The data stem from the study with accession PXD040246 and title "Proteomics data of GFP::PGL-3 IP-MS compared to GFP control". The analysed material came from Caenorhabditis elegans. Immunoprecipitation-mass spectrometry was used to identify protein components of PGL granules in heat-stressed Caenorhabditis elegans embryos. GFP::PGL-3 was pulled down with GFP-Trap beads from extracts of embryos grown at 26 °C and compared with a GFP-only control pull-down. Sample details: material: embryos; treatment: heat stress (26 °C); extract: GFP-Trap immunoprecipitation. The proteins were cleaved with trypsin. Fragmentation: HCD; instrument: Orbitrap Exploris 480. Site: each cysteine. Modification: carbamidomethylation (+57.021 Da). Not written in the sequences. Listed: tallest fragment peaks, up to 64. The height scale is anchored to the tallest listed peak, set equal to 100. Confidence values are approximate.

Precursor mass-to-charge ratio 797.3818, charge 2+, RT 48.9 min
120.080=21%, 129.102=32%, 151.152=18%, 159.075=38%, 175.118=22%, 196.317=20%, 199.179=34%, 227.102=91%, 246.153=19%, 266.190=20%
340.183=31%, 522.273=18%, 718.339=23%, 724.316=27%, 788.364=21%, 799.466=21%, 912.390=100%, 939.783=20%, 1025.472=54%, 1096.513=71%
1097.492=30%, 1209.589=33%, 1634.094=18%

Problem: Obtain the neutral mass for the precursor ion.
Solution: The neutral mass is 1592.749 Da, from (m/z − 1.00728) × 2.

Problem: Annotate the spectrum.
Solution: 175.12 [y1], 246.15 [y2], 522.27 [y4], 724.32 [y6], 912.39 [y8], 1025.47 [y9], 1096.51 [y10], 1209.59 [y11], 718.34 [y13++], 159.08 [b2], 788.36 [prec-H2O++], 227.10 [PE internal], 340.18 [PEI internal], 120.08 [imm F]

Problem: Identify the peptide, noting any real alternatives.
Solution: SAPEIALGMSDFEAR
Assignment confidence: secure, 99%

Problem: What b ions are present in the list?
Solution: b2.

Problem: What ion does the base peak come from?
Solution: Ion y8 is the peak at m/z 912.390: the last 8 residues (GMSDFEAR), charge 1+.

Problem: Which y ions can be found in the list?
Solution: y1, y2, y4, y6, y8, y9, y10, y11 and y13.

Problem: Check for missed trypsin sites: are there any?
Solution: No, none.